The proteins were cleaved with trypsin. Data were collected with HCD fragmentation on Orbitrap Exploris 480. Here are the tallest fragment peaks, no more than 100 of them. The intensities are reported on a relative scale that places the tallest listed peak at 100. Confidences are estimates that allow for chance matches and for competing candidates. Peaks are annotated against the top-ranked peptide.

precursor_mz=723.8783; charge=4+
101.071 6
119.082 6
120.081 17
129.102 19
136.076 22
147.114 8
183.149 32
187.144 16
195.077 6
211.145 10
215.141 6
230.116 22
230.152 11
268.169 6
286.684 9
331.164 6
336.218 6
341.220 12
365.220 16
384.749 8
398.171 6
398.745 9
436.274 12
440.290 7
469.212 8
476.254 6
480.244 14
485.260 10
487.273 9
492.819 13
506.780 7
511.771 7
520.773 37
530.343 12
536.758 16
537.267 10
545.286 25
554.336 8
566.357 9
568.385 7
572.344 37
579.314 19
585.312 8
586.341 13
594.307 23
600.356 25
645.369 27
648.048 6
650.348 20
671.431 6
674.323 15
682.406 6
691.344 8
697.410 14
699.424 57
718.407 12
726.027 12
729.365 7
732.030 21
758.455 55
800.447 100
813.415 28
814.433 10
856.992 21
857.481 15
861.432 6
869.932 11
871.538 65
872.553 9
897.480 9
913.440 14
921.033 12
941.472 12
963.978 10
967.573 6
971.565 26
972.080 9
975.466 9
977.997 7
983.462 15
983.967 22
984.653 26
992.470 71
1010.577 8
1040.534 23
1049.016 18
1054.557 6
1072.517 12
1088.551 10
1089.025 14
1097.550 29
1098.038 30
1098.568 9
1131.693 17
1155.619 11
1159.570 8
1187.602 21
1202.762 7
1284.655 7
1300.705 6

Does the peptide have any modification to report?
No modification to report.

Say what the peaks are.
101.071 imm. Q; 120.081 imm. F; 129.102 y1-H2O; 136.076 imm. Y; 147.114 y1; 268.169 int(PIG); 341.220 int(NIL); 365.220 y3; 398.745 b7^2; 440.290 int(NILV); 476.254 int(LQYA); 480.244 y4; 487.273 b4; 579.314 y5; 600.356 b5; 650.348 y6; 671.431 a6; 682.406 b6-NH3; 699.424 b6; 732.030 y20^3; 813.415 y7; 869.932 y15^2; 913.440 y16^2; 941.472 y8; 983.462 y18-H2O^2; 983.967 y18-NH3^2; 992.470 y18^2; 1040.534 b19^2; 1049.016 y19^2; 1054.557 y9; 1088.551 y20-H2O^2; 1089.025 y20-NH3^2; 1097.550 y20^2; 1155.619 y10; 1284.655 y11

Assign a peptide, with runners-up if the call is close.
MKNILVPIGTSTESHETLQYAVDFAK
Conf.: 0.99
Other candidates: -
Looks chimeric with: TQTKIPGQDAFIILDNIRK (3+), giving 230.116 b2; 331.164 b3; 530.343 y4; 572.344 b5; 645.369 y5; 758.455 y6; 871.538 y7; 1131.693 y9